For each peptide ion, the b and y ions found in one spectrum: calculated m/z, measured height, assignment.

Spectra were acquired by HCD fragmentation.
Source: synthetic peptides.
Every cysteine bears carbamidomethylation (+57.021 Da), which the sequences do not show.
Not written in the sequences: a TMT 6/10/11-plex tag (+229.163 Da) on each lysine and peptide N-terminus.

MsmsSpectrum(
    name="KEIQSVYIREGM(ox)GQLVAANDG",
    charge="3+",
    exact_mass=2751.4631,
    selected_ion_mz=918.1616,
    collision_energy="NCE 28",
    masses=[1224.688, 1189.169, 1153.651, 1104.117, 1047.575, 710.434, 653.892, 572.361, 546.252, 522.826, 447.183, 376.146, 305.109, 191.066],
    heights=[36, 55, 100, 45, 27, 9, 18, 18, 18, 9, 27, 18, 36, 9],
    assignment=["b18 2+", "b17 2+", "b16 2+", "b15 2+", "b14 2+", "b8 2+", "b7 2+", "b6 2+", "y6", "b5 2+", "y5", "y4", "y3", "y2"]
)

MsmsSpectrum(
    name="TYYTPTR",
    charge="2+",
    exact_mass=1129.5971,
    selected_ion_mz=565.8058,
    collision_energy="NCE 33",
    masses=[956.493, 800.394, 758.392, 657.345, 637.330, 494.281, 373.219, 331.218, 175.119],
    heights=[35, 31, 97, 41, 13, 24, 23, 34, 100],
    assignment=["b6", "y6", "b4", "b3", "y5", "b2", "y3", "b1", "y1"]
)

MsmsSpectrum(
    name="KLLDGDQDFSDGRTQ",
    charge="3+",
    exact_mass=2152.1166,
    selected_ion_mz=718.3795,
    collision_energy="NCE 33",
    masses=[1340.535, 1225.508, 1053.460, 925.401, 875.457, 846.946, 813.596, 810.374, 789.432, 745.916, 700.512, 672.382, 663.306, 614.869, 587.428, 576.274, 550.839, 493.326, 464.815, 461.247, 407.302, 350.760, 294.218, 248.124, 147.076],
    heights=[2, 13, 4, 1, 1, 9, 1, 9, 1, 3, 2, 18, 3, 3, 3, 2, 18, 2, 100, 26, 15, 8, 5, 2, 13],
    assignment=["y12", "y11", "y9", "y8", "b12 2+", "b11 2+", "b3", "y7", "b10 2+", "b9 2+", "b2", "b8 2+", "y6", "b7 2+", "b1", "y5", "b6 2+", "b5 2+", "b4 2+", "y4", "b3 2+", "b2 2+", "b1 2+", "y2", "y1"]
)

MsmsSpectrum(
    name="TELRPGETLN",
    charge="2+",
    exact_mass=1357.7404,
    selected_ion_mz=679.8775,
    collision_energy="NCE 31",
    masses=[1028.537, 899.495, 786.410, 729.446, 630.309, 613.851, 573.345, 557.309, 506.785, 460.260, 331.218, 246.145],
    heights=[46, 100, 11, 46, 44, 82, 22, 35, 65, 75, 32, 10],
    assignment=["y9", "y8", "y7", "b4", "y6", "b9 2+", "b3", "b8 2+", "b7 2+", "b2", "b1", "y2"]
)

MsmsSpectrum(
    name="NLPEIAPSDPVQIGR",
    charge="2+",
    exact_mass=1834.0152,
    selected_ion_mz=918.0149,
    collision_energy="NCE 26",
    masses=[1378.733, 1166.625, 1039.553, 968.516, 867.514, 796.477, 683.393, 669.404, 457.297, 344.213],
    heights=[25, 50, 6, 12, 19, 12, 6, 100, 44, 12],
    assignment=["y13", "b9", "y10", "y9", "b6", "b5", "b4", "y6", "b2", "b1"]
)

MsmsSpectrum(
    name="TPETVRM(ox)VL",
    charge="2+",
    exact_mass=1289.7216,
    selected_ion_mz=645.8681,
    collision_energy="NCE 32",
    masses=[960.518, 658.361, 580.321, 457.269, 331.218],
    heights=[27, 9, 9, 27, 100],
    assignment=["y8", "b4", "b8 2+", "b6 2+", "b1"]
)

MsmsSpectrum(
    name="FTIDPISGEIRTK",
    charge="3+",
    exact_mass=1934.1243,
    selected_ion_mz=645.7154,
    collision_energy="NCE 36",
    masses=[633.424, 615.374, 591.370, 566.848, 510.306, 478.286, 477.323, 466.790, 377.239, 376.276, 373.758, 317.216],
    heights=[4, 100, 30, 4, 5, 61, 46, 5, 53, 47, 40, 4],
    assignment=["y3", "y9 2+", "b3", "y8 2+", "y7 2+", "b2", "y2", "y6 2+", "b1", "y1", "y4 2+", "y3 2+"]
)

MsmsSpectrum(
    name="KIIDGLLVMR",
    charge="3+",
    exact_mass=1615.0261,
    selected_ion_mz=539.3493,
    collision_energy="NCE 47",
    masses=[1098.729, 1029.613, 985.645, 928.623, 916.528, 803.444, 700.512, 688.417, 631.396, 606.410, 587.428, 549.868, 518.312, 493.326, 464.815, 407.302, 405.228, 350.760, 306.159, 294.218, 203.118, 175.119],
    heights=[3, 5, 8, 6, 6, 10, 3, 76, 3, 4, 12, 38, 9, 96, 79, 12, 10, 24, 13, 47, 11, 100],
    assignment=["b6", "y9", "b5", "b4", "y8", "y7", "b2", "y6", "y5", "b7 2+", "b1", "b6 2+", "y4", "b5 2+", "b4 2+", "b3 2+", "y3", "b2 2+", "y2", "b1 2+", "y3 2+", "y1"]
)